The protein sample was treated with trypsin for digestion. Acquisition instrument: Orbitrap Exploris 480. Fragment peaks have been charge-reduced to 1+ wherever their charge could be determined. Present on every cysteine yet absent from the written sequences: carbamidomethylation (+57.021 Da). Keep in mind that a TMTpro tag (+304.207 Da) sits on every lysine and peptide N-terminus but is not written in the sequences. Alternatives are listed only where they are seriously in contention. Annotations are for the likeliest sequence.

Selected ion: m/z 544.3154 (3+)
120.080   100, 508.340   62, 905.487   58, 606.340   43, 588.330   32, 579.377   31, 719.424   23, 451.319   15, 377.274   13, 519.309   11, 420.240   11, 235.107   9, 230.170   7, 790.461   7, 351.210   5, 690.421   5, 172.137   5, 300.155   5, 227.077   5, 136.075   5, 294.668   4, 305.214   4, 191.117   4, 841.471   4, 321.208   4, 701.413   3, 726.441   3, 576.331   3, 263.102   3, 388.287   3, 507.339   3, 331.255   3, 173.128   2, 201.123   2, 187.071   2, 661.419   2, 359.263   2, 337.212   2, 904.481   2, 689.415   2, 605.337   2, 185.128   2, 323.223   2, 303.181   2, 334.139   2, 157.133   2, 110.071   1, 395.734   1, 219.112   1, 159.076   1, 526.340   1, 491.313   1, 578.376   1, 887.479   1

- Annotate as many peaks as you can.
  120.080,imm(F)
157.133,internal-LA-28
159.076,internal-AD-28
173.128,internal-SL-28
185.128,internal-LA
187.071,internal-AD
191.117,internal-FA-28
201.123,internal-SL
219.112,internal-FA
235.107,internal-DF-28
263.102,internal-DF
300.155,internal-LAD
305.214,intact tag
334.139,internal-ADF
420.240,b1
451.319,y1
491.313,a2
508.340,y2
519.309,b2
579.377,y3
588.330,b3-18
606.340,b3
701.413,b4-18
719.424,b4
726.441,y4
790.461,b5
841.471,y5
887.479,b6-18
905.487,b6

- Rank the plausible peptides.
  1) DVSLADFAGK	0.99